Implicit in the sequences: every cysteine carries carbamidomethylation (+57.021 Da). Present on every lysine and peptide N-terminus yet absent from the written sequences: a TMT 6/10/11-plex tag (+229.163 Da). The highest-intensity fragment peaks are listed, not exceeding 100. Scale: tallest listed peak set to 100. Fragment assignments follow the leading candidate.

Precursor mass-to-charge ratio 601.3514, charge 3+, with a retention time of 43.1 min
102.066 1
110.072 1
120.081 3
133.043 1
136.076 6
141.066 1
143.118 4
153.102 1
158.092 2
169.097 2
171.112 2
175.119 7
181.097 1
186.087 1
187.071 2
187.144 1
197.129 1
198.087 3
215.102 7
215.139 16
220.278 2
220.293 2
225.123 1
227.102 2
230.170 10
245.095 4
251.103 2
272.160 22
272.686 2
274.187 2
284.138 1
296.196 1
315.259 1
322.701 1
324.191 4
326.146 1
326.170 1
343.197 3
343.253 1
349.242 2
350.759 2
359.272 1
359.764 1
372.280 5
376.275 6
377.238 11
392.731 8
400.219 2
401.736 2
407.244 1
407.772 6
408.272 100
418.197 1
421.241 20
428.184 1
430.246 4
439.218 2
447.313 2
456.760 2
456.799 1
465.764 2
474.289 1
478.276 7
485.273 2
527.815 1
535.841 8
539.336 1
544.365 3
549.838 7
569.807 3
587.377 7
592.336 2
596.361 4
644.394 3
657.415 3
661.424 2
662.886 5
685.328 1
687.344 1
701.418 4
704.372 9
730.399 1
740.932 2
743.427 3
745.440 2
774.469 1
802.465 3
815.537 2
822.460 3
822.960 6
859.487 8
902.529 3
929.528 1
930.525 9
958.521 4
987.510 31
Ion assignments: y1 +R 175.119 | y4 +VGF 478.276 | y6 +PE 704.372 | y8 +PW 987.510 | y10^2 +KD 730.399 | b1 +L 343.253 | b2^2 +K 350.759 | b3 +D 815.537 | b3^2 408.272 | b4^2 +P 456.799 | b5^2 +W 549.838 | b7^2 +PE 662.886 | b9^2 +VG 740.932 | y1-NH3 158.092 | y6-NH3 687.344 | a1 315.259 | internal-PEV 326.170 | Imm-F 120.081 | cleaved tag 230.170
Top candidate: LKDPWPEVGFR
Match confidence: secure
Molecular formula: C80[13C]8H134N18[15N]2O20; Mass error: +1.7 ppm; Intensity explained: 42%; Measured neutral mass: 1801.032 Da; Residues the ladder does not order: P6-E7, V8-G9

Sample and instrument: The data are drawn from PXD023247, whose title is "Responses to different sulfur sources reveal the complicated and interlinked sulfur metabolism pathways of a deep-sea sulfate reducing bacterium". The sample was sourced from Oceanidesulfovibrio marinus. Sample conditions: run type: fraction series; strain: CS1; material: cells. Enzyme used for proteolysis: trypsin. Fragmentation by HCD; spectra measured on Q Exactive Plus.